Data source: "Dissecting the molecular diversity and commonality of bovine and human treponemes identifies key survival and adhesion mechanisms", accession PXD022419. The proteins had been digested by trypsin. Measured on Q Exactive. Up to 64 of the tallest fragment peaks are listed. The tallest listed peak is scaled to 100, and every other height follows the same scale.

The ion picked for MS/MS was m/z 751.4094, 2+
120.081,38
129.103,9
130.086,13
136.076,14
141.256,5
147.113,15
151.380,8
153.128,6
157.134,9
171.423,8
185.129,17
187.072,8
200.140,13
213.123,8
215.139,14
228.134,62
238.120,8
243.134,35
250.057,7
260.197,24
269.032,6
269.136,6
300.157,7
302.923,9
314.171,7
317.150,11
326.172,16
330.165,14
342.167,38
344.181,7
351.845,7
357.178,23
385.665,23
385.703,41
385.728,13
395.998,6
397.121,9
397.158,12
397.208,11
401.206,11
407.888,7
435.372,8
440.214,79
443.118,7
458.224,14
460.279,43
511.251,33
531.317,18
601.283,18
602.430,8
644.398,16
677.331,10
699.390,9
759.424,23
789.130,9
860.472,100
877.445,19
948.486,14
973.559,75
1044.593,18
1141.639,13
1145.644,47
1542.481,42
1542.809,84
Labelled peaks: 860.47 [y8], 440.21 [b4-H2O], 973.56 [y9], 228.13 [b2], 1145.64 [y11], 460.28 [y4], 243.13 [LE internal], 511.25 [b5-H2O], 260.20 [y2], 759.42 [y7], 357.18 [b3], 531.32 [y5], 1044.59 [y10], 185.13 [AI internal], 644.40 [y6], 326.17 [LET-H2O internal], 147.11 [y1], 330.17 [ITD internal], 458.22 [b4], 215.14 [IT internal], 200.14 [a2], 130.09 [y1-NH3], 401.21 [AITD internal], 129.10 [y1-H2O], 157.13 [AI-CO internal], 314.17 [AEL internal], 344.18 [LET internal], 300.16 [DLA internal]
Candidate: [+43.0058]-ALETAITDLAAELK
Certainty: 0.85
Error: +0.5 ppm | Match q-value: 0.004 | Observed mass: 1500.804 Da | Stretches of unproven order: A1-L2, A11-E12